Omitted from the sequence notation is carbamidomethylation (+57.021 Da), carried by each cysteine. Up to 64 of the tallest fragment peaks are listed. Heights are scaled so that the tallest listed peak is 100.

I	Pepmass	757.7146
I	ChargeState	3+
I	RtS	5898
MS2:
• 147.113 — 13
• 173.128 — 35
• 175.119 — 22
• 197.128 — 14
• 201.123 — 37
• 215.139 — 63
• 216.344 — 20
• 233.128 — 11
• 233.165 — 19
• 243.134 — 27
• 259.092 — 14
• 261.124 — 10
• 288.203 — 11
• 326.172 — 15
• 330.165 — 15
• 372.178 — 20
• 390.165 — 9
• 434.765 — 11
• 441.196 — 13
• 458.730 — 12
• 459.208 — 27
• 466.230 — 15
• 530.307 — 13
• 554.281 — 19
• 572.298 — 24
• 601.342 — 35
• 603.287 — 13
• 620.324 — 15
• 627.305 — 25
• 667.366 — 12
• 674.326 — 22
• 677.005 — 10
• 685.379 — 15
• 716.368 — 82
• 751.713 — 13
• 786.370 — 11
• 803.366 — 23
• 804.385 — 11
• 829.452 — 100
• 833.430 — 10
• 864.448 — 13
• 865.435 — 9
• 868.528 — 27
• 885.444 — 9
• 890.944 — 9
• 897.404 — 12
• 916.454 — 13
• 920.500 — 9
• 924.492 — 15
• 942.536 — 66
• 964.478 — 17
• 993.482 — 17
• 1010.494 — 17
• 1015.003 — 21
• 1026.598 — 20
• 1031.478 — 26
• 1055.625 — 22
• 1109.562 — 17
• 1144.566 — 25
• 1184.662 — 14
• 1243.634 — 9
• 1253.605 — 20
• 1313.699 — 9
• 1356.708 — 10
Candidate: ELTFDTHALVLDLEAHGFDK
Confidence: firm, 99%
Mods: none
Chemical formula: C103H155N25O33
Precursor mass error: +0.0 ppm
Matched intensity: 31%
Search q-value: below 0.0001
Measured neutral mass: 2270.122 Da
Annotation:
mz,ion
147.113,y1
215.139,a2
243.134,b2
326.172,b3-H2O
458.730,y8^2
466.230,y4
603.287,y5
674.326,y6
677.005,y18^3
751.713,parent-H2O^3
803.366,y7
833.430,y15^2
890.944,y16^2
897.404,b8-H2O
916.454,y8
964.478,y17^2
1010.494,b9-H2O
1015.003,y18^2
1031.478,y9
1109.562,b10-H2O
1144.566,y10
1243.634,y11
1356.708,y12
Looks chimeric with: SLEELLLDANQLR (2+), giving y1 175.119, b2 201.123, y2 288.203, b3 330.165, b4 459.208, y4 530.307, y5 601.342, b6 685.379, y6 716.368, y7 829.452, y8 942.536, y9 1055.625, y10 1184.662, y11 1313.699

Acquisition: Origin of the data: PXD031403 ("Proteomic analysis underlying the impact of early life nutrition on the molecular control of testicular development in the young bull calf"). Sample organism: Bos taurus. The sample: material: testes parenchyma. Protease for the digest: trypsin. The instrument in this experiment was Q Exactive; ions were fragmented by HCD.